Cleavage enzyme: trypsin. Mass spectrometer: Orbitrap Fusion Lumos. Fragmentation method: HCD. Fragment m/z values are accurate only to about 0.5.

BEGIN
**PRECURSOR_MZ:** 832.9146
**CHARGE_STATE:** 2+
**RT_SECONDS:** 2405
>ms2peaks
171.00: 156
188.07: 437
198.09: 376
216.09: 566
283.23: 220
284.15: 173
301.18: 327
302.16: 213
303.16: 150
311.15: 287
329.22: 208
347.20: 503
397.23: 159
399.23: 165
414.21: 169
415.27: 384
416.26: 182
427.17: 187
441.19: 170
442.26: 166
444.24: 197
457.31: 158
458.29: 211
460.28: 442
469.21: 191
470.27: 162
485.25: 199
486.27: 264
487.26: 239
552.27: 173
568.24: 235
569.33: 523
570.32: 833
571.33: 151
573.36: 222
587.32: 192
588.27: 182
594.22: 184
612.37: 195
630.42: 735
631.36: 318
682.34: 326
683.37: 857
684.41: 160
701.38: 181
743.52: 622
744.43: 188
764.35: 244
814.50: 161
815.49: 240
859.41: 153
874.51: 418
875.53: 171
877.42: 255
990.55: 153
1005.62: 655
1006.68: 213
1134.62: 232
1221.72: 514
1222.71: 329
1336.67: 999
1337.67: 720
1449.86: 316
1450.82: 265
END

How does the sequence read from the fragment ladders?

The neutral mass is 1663.815 Da for the 2+ precursor at m/z 832.9146.

y series | from C-terminus | start H2O + H+ (19.018):
y? 347.20: +328.18 = a stretch that the mass alone does not identify
y? 460.28: +113.08 = L/I
y? 573.36: +113.08 = L/I
y? 630.42: +57.06 = G
y? 743.52: +113.10 = L/I
y? 874.51: +130.99 = M
y? 1005.62: +131.11 = M
y? 1134.62: +129.00 = E
y? 1221.72: +87.10 = S
y? 1336.67: +114.95 = D
y? 1449.86: +113.19 = L/I
Remaining mass between the last y ion and MH+: 214.96 = a gap (could be K/Q + S, or N + T, in either order)

b series from the N-terminal end, starting value H+ (1.007):
b2 216.09: +215.08 = a gap (could be K/Q + S, or N + T, in either order)
b3 329.22: +113.13 = L/I
b4 444.24: +115.02 = D

So far the sequence reads [gap 215.08]LDSEMMLGLL[gap 328.18], with masses in place of the unread parts. L stands for leucine or isoleucine, which have the same mass.

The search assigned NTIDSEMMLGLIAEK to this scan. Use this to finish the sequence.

215.08: NT, 215.091 by calculation
328.18: AEK, 328.175 by calculation
Peptide mass: 1663.816 Da (calculated).

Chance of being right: 99%
Fragment ions:
- 347.20: y3
- 460.28: y4
- 573.36: y5
- 630.42: y6
- 743.52: y7
- 874.51: y8
- 1005.62: y9
- 1134.62: y10
- 1221.72: y11
- 1336.67: y12
- 1449.86: y13
- 216.09: b2
- 329.22: b3
- 444.24: b4
- 612.37: y6-H2O
- 198.09: b2-H2O
- 311.15: b3-H2O
- 427.17: b4-NH3
- 188.07: a2
- 301.18: a3
- 631.36: y6 iso1
- 744.43: y7 iso1
- 875.53: y8 iso1
- 1006.68: y9 iso1
- 1222.71: y11 iso1
- 1337.67: y12 iso1
- 1450.82: y13 iso1